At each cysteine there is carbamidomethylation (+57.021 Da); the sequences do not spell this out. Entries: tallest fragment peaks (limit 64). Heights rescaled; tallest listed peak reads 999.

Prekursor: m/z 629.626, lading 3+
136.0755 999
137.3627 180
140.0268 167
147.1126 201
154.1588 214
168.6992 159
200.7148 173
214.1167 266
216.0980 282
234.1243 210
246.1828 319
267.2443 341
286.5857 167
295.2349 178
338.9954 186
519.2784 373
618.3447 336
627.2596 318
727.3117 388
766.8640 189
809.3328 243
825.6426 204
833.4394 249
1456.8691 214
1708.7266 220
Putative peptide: NFM(ox)FAYTYSQVTGDVK
Certainty: probable
Modified residues: oxidation on M3
Elemental formula: C86H123N19O27S
Monoisotopic mass: 1885.8557 Da
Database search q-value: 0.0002
Protein's organism: Flavobacterium johnsoniae
Neutral mass: 1885.856 Da
Identified fragments: 136.0755 = imm. Y, 147.1126 = y(1), 216.0980 = internal SQ, 234.1243 = a(2), 246.1828 = y(2), 519.2784 = y(5), 618.3447 = y(6), 627.2596 = b(5), 833.4394 = y(8)

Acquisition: Derived from Flavobacterium johnsoniae. Enzymatic digestion was performed using trypsin. Instrument for these spectra: Q Exactive Plus. Fragments with a clear isotope pattern were recalculated as singly charged ions.